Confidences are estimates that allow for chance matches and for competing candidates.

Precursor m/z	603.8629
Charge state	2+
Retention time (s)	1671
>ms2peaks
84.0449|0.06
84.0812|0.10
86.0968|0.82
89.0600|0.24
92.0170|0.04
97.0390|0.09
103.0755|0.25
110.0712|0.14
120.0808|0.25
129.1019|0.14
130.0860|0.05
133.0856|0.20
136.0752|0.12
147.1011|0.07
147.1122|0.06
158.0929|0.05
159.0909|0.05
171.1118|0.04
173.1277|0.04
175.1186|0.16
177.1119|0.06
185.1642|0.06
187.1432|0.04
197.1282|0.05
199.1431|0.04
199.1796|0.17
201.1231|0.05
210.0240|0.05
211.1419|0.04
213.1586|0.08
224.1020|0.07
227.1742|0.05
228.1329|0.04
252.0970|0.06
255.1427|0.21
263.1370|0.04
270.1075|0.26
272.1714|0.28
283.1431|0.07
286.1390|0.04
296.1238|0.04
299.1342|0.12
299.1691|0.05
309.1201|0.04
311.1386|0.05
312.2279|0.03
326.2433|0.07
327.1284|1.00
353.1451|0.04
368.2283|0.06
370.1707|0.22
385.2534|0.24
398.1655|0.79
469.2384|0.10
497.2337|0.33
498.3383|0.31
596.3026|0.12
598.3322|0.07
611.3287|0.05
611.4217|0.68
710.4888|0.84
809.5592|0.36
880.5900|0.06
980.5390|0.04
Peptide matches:
#1 (-17.03)-QSAGAVVIILPR [0.99]
Chemical formula: C55H95N15O15 | Calculated mass: 1205.7132 Da | Intensity explained: 75% | Cleavages seen: 9 of 11 | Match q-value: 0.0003 | Protein: BOS complex subunit NCLN (NCLN, Q969V3) | Stretches of unproven order: Q1-A3
Fragment matches: y1 (175.1186) | y2 (272.1714) | y3 (385.2534) | y4 (498.3383) | y5 (611.4217) | y6 (710.4888) | y7 (809.5592) | y8 (880.5900) | b3 (270.1075) | b4 (327.1284) | b5 (398.1655) | b6 (497.2337) | b7 (596.3026) | y1-NH3 (158.0929) | y2-NH3 (255.1427) | y3-NH3 (368.2283) | b3-H2O (252.0970) | b4-H2O (309.1201) | a1 (84.0449) | a4 (299.1342) | a5 (370.1707) | a6 (469.2384) | internal-AV (171.1118) | internal-VI-CO (185.1642) | internal-VV (199.1431) | internal-II-CO (199.1796) | internal-LP (211.1419) | internal-VI (213.1586) | internal-II (227.1742) | internal-GAV (228.1329) | internal-AGAV (299.1691) | internal-VVI (312.2279) | internal-VII (326.2433) | L/I immonium (86.0968)

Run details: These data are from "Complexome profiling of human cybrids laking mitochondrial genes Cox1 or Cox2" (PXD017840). This one is from Homo sapiens. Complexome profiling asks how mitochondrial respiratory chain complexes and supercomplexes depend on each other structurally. Sample details: run type: fraction series; strain: 143B osteosarcoma-derived cybrid; genotype: lacking mitochondrial MT-CO1 (Cox1); extract: blue-native gel slice, in-gel tryptic digest; fraction: 32. Digestion protease: trypsin. Precursors were fragmented using HCD; instrument: Q Exactive.